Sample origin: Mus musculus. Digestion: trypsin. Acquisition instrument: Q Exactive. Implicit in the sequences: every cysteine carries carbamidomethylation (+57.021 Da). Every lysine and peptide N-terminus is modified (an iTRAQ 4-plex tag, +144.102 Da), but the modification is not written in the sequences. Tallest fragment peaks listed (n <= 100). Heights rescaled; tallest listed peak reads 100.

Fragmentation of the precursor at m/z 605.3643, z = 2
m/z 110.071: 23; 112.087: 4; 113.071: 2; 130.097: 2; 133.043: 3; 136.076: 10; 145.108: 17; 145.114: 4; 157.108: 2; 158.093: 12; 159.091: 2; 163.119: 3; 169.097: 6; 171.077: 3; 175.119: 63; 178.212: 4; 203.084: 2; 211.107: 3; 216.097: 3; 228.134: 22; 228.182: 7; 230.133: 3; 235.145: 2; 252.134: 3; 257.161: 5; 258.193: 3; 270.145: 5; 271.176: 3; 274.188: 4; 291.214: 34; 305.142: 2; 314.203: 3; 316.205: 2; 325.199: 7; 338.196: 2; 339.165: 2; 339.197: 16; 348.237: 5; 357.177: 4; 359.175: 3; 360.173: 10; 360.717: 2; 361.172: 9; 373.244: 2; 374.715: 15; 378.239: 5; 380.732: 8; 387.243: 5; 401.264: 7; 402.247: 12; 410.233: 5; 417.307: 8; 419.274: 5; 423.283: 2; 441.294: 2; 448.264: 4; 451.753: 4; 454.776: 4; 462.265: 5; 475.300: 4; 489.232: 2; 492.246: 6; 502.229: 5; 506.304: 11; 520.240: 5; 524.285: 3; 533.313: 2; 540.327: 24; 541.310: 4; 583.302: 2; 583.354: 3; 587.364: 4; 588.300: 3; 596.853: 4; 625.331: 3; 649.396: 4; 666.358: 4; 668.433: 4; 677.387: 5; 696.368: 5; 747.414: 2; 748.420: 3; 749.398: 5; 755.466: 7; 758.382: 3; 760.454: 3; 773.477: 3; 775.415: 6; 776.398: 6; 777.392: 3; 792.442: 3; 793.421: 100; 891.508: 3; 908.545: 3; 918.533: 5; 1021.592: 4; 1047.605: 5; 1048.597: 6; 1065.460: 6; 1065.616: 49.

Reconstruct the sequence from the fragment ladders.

The 2+ precursor at m/z 605.3643 corresponds to a neutral mass of 1208.714 Da.

From the C-terminus, the y series, with water plus one proton (19.018) as its origin:
y1 175.119: +156.101 = R
y2 274.188: +99.069 = V
y4 524.285: +250.097 = perhaps S + Y (order unknown)
y5 625.331: +101.046 = T
y6 696.368: +71.037 = A
y7 793.421: +97.053 = P
From the final y ion to the full peptide (MH+): 416.30 = K(+144.10) with the terminal +144.10

From the N-terminus, the b series, with one proton (1.007) as its origin:
b1 417.307: +416.300 = K(+144.10) with the terminal +144.10
b? 773.477: +356.170 = a stretch that the mass alone does not identify
From the last b ion up to MH+ less water: 418.23 = a stretch that the mass alone does not identify

From b 773.477, y 524.285 and the neutral mass: 87.03 = S
From b 773.477, y 274.188 and the neutral mass: 163.06 = Y

KPATSYVR matches; calculated mass 1208.712 Da.

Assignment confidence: 99%
Annotated peaks:
112.09  Imm-R-NH3
136.08  Imm-Y
145.11  cleaved tag
157.11  y1-H2O
158.09  y1-NH3
175.12  y1
252.13  internal PAT-H2O
257.16  y2-NH3
270.15  internal PAT
274.19  y2
357.18  internal PATS
378.24  b5-H2O++
387.24  b5++
417.31  b1
520.24  internal PATSY
524.29  y4
596.85  prec-NH3++
625.33  y5
668.43  b4-H2O
696.37  y6
755.47  b5-H2O
773.48  b5
775.42  y7-H2O
776.40  y7-NH3
793.42  y7
918.53  b6-H2O